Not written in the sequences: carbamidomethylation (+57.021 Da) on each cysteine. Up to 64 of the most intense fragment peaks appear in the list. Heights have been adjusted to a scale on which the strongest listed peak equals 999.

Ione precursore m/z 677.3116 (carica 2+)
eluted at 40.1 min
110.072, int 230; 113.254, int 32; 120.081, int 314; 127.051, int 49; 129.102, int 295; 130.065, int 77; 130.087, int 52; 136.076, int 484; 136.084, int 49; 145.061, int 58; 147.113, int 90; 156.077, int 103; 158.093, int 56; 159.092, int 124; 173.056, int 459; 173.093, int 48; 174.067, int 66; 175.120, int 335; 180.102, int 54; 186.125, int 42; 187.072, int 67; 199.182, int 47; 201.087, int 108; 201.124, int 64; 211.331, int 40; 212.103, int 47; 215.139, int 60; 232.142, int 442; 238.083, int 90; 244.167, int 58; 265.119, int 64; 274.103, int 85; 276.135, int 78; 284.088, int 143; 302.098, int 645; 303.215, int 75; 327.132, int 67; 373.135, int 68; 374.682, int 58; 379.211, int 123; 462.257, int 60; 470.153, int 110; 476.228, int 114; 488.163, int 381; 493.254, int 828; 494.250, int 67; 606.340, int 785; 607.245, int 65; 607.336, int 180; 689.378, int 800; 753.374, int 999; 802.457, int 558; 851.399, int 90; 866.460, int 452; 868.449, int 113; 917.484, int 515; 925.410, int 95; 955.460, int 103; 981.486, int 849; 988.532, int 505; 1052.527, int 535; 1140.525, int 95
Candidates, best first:
#1 DGEADIM(+15.99)INFGR, 0.99
Mods: oxidation on M7; Chemical formula: C56H88N16O21S; Monoisotopic mass: 1352.6031 Da; Explained intensity: 76%; From protein: 72 kDa type IV collagenase (MMP2, P08253); Protein's organism: Homo sapiens; Observed mass: 1352.609 Da; Order taken from the database: D1-G2
Assignments: y6 = 753.374 | y8 = 981.486 | y4 = 493.254 | y6-CH4SO = 689.378 | y5 = 606.340 | b3 = 302.098 | y7-CH4SO = 802.457 | y9 = 1052.527 | y8-CH4SO = 917.484 | y9-CH4SO = 988.532 | b2 = 173.056 | y7 = 866.460 | y2 = 232.142 | b5 = 488.163 | y1 = 175.120 | immonium F = 120.081 | b3-H2O = 284.088 | y3 = 379.211 | y4-NH3 = 476.228 | b5-H2O = 470.153 | internal EA = 201.087 | a3 = 274.103 | b4 = 373.135 | internal GE = 187.072 | a2 = 145.061 | y1-NH3 = 158.093 | internal EA-CO = 173.093

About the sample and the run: Biological source: Homo sapiens. The method of fragmentation was HCD.